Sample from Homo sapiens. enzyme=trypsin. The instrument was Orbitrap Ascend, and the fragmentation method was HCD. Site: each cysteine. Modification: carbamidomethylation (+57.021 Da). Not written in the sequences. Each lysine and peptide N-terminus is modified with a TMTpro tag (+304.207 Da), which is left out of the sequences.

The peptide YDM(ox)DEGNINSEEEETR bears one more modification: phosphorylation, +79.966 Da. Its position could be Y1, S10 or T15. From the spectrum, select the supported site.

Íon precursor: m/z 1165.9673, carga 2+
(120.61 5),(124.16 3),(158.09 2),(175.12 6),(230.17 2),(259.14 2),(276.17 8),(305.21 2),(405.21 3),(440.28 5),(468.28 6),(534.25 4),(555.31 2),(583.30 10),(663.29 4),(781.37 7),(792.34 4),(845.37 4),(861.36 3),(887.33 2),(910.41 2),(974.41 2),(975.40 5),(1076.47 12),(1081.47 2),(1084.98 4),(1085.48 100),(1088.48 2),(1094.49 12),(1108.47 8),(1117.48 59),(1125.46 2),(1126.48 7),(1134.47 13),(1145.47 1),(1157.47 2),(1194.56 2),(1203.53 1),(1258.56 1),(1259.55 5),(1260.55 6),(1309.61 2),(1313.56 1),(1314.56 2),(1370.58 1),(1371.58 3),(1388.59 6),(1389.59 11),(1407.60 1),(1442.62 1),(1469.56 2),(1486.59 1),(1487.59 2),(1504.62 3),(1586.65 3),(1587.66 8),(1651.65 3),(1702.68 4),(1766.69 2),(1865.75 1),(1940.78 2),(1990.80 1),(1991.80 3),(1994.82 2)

The modification is placed on S10, which gives YDM(ox)DEGNINS(ph)EEEETR. Modification at S10 explains y2 at 276.17, y5 at 663.29 and y6 at 792.34; modification at T15 does not. Ion(s) b1 at 468.28, b2 at 583.30 and b4 at 845.37: match for S10, no match for Y1.

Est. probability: 99%
Assignments: 175.12: y1, 276.17: y2, 405.21: y3, 534.25: y4, 663.29: y5, 792.34: y6, 468.28: b1, 583.30: b2, 845.37: b4, 974.41: b5, 1145.47: b7, 1258.56: b8, 158.09: y1-17, 259.14: y2-17, 861.36: y7-98, 975.40: y8-98, 1088.48: y9-98, 1259.55: y11-98, 1388.59: y12-98, 781.37: b4-64, 910.41: b5-64, 1081.47: b7-64, 1194.56: b8-64, 440.28: a1, 555.31: a2, 1117.48: a7, 305.21: whole tag, 1260.55: y11-98+i